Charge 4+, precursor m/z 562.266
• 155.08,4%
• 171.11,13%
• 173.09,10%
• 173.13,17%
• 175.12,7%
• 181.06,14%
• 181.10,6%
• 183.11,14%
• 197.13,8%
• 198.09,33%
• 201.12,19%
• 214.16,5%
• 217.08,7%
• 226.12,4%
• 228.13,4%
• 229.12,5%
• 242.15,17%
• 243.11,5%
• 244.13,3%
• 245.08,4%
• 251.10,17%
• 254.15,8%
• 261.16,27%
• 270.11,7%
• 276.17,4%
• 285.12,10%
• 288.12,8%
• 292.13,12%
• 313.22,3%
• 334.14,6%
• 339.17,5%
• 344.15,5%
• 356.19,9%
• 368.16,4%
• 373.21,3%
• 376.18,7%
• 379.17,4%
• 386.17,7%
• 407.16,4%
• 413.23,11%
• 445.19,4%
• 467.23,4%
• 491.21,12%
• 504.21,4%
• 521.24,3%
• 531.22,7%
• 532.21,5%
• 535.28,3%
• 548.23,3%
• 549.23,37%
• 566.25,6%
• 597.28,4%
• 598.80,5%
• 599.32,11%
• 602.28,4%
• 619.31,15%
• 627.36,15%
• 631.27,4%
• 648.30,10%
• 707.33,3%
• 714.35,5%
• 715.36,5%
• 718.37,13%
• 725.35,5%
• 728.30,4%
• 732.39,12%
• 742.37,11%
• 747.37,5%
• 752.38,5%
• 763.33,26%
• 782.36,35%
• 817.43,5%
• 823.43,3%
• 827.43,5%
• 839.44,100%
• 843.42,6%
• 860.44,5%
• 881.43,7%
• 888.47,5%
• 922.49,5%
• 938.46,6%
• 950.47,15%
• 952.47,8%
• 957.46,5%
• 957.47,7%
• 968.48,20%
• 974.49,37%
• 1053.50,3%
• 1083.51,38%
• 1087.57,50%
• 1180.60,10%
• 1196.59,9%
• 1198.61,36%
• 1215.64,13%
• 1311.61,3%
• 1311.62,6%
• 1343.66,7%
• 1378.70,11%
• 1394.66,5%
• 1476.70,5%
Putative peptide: [+57.0215]-NMSTYVDYQINQLKDDNK (65%) / NM[+57.0215]STYVDYQINQLKDDNK (10%)
Precursor neutral mass: 2245.035 Da
Fragment matches (top candidate): y2-NH3 = 244.13, y2 = 261.16, int(QIN) = 356.19, y3 = 376.18, int(DYQ) = 407.16, y4 = 491.21, y9-H2O 2+ = 535.28, y10-H2O 2+ = 599.32, y5-NH3 = 602.28, y5 = 619.31, y6-NH3 = 715.36, y6 = 732.39, y12 2+ = 747.37, y7-NH3 = 843.42, y7 = 860.44, y8-NH3 = 957.47, y8 = 974.49, y9 = 1087.57, y10-NH3 = 1198.61, y10 = 1215.64, y11 = 1378.70, y12-NH3 = 1476.70

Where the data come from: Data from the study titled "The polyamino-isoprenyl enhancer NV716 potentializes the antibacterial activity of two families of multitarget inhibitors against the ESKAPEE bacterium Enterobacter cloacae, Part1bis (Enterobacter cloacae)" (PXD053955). This one is from Enterobacter cloacae. Experimental condition: strain: ATCC 23355; material: cell lysate; extract: streptavidin enrichment of click-labelled proteins. Cleavage enzyme: trypsin. Which instrument? Q Exactive Plus. Peaks come from MaxQuant's processed lists, in which most multiply charged fragments are given as 1+.